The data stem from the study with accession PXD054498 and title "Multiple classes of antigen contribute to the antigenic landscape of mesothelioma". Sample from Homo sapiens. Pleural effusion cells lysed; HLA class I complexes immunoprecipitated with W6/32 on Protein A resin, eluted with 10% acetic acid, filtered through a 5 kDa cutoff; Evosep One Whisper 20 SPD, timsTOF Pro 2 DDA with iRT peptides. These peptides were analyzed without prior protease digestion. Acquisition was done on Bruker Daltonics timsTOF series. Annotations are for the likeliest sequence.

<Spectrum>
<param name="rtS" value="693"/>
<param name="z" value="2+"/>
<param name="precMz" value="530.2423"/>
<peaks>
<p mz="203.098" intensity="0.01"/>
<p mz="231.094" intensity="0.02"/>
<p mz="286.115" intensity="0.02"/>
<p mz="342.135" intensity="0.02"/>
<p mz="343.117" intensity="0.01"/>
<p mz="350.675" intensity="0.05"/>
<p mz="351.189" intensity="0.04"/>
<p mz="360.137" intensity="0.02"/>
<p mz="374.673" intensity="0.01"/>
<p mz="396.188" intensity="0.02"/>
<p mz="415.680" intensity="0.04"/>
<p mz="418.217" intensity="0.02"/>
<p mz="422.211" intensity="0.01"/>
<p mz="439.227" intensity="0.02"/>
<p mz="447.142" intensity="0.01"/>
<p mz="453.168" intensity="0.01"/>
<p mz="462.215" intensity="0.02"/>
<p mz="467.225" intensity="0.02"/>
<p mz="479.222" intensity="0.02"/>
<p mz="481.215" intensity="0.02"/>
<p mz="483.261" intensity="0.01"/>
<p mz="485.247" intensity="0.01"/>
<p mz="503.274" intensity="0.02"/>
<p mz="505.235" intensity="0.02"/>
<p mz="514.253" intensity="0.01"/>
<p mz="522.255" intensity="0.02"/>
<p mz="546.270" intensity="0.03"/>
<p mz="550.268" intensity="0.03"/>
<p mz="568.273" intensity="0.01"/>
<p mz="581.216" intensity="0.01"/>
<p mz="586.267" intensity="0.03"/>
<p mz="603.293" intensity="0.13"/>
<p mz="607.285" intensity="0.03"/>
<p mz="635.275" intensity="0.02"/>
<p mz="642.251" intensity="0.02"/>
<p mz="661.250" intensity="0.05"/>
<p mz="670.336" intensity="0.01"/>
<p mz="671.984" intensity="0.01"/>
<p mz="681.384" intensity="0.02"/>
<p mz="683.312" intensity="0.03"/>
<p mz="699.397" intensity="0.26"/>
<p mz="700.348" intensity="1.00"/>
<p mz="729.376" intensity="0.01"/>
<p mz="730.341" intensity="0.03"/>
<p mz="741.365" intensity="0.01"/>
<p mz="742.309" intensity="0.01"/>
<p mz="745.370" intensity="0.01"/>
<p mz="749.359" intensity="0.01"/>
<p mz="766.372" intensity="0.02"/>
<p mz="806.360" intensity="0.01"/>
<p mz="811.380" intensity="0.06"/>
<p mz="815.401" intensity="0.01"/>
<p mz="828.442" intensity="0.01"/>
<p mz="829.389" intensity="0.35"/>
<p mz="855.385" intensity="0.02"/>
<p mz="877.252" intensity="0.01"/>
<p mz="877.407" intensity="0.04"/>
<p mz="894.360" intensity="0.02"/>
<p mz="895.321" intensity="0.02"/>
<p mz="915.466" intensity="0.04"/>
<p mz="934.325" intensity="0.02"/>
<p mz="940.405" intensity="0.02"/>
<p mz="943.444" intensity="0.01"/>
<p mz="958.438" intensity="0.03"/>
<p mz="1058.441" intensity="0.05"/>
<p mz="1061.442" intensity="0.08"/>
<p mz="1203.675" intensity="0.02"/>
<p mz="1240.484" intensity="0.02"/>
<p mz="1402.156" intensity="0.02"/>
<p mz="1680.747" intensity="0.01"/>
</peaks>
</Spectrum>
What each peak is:
203.10	a2
231.09	b2
342.14	b3-H2O
350.68	y6^2
360.14	b3
418.22	y3
546.27	y4
586.27	y5-NH3
603.29	y5
642.25	b6
683.31	y6-NH3
700.35	y6
811.38	y7-H2O
829.39	y7
855.39	b8
940.41	y8-H2O
958.44	y8
Top hit: TEEPGQRGW (confidence 99%)
Theoretical neutral mass: 1058.4781 Da; Bonds covered: 7 of 8; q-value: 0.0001; Protein: Zinc finger and SCAN domain-containing protein 29 (ZSCAN29, Q8IWY8); Protein positions: 359-367; Protein's organism: Homo sapiens; Neutral mass: 1058.470 Da; Residues whose order the peaks leave open: R7-G8